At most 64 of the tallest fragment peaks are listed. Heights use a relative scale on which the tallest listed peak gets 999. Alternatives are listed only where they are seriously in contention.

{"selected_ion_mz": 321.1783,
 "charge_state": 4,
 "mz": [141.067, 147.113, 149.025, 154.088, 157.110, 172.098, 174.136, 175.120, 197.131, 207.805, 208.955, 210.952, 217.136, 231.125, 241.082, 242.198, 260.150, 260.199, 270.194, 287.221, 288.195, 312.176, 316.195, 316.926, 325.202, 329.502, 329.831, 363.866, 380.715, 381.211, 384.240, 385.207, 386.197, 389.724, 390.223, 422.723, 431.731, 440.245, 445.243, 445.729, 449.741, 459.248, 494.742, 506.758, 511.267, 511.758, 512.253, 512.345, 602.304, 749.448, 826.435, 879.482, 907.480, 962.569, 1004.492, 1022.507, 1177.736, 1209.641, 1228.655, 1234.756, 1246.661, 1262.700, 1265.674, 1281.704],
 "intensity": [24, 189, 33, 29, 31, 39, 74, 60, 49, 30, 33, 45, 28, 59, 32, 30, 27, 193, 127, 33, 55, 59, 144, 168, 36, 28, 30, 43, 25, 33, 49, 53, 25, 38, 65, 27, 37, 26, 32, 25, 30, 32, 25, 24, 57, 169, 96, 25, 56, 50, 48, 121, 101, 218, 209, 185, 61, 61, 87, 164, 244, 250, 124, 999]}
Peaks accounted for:
147.113  y1 +K
260.199  y2 +L
449.741  y7++
506.758  y8++ +N
270.194  b2 +RL
384.240  b3 +N
325.202  b5++ +KH
217.136  b5+++
389.724  b6++ +E
260.150  b6+++
907.480  b7 +E
1022.507  b8 +N[Deamidated]
511.758  b8++
316.195  b5-H2O++
380.715  b6-H2O++
381.211  b6-NH3++
445.243  b7-H2O++
445.729  b7-NH3++
1004.492  b8-H2O
242.198  a2
879.482  a7
316.926  parent-NH3++++
1281.704  parent
Ranking:
1) RLNKHEEN[Deamidated]LK | very strong, 99%
Elemental formula: C54H92N18O18; Theoretical neutral mass: 1280.6837 Da; Organism: Homo sapiens; Precursor neutral mass: 1280.684 Da; Order not fixed by the main ion series: R1-L2, K4-H5

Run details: The biological source of the sample is Homo sapiens. Cleaved with trypsin. Note that the instrument was Orbitrap Exploris 480. Note that fragments of known charge are reported as if singly charged.